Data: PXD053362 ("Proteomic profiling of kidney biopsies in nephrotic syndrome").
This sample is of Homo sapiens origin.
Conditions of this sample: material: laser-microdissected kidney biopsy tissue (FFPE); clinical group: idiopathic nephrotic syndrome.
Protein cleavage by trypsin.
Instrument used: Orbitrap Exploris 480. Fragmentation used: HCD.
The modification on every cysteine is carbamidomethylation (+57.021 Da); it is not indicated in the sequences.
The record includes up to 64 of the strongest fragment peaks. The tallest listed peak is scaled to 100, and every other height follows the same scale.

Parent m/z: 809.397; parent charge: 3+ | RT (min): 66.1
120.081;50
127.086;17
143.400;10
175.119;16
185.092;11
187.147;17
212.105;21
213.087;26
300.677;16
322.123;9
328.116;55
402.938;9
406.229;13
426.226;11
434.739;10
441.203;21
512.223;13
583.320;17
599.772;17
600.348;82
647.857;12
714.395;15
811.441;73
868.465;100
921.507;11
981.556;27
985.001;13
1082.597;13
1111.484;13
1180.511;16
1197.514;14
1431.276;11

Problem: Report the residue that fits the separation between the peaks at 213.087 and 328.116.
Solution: Here the gap is 115.029, a match for aspartate (D) with its residue mass of 115.027.

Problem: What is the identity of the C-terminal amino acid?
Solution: That is arginine (R).

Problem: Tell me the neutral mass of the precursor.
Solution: 2425.169 Da [(m/z − 1.00728) × 3].

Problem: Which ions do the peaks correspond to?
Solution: {"175.119": "y1 +R", "600.348": "y5", "300.677": "y5(2+)", "714.395": "y6 +N", "811.441": "y7 +P", "406.229": "y7(2+)", "868.465": "y8 +G", "434.739": "y8(2+)", "981.556": "y9 +L", "1082.597": "y10 +T", "213.087": "b2 +DP", "328.116": "b3 +D", "441.203": "b4 +L", "1197.514": "b12", "583.320": "y5-NH3", "426.226": "y8-NH3(2+)", "985.001": "y19-NH3(2+)", "185.092": "a2", "212.105": "internal-PN", "120.081": "imm. F"}

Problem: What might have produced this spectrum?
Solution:
1. DPDLASGHGPYSFTLGPNPTVQR (prob. 0.99)

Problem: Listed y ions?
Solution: y1, y5, y6, y7, y8, y9 and y10.